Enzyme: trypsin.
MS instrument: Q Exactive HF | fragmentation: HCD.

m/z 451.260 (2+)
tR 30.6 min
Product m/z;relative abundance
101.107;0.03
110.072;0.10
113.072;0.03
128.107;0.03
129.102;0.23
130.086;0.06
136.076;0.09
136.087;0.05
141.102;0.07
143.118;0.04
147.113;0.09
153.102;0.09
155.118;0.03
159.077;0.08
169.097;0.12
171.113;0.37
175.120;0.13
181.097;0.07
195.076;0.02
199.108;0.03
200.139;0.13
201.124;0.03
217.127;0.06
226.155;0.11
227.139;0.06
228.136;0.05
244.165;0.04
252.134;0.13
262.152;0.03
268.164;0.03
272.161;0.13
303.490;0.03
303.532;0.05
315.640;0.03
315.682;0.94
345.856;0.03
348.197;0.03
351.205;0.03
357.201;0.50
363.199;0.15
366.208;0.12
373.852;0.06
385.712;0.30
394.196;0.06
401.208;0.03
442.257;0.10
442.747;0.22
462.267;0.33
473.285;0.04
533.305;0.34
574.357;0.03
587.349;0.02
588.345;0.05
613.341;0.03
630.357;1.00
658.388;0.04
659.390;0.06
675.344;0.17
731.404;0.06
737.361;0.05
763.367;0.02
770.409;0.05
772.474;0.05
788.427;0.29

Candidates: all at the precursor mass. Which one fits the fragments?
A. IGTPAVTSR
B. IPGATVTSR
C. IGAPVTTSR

Option A.

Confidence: 99%
Matched peaks: internal PA-CO (141.102), a2 (143.118), b2-H2O (153.102), internal GT (159.077), internal PA (169.097), b2 (171.113), y1 (175.120), internal TP-H2O (181.097), internal TP (199.108), internal VT (201.124), a3 (244.165), y2 (262.152), internal PAV (268.164), b3 (272.161), y6(2+) (315.682), b4-H2O (351.205), y7-H2O(2+) (357.201), y3 (363.199), y7(2+) (366.208), y8-H2O(2+) (385.712), p-H2O(2+) (442.257), p-NH3(2+) (442.747), y4 (462.267), y5 (533.305), y6 (630.357), y7 (731.404), y8-H2O (770.409), y8 (788.427)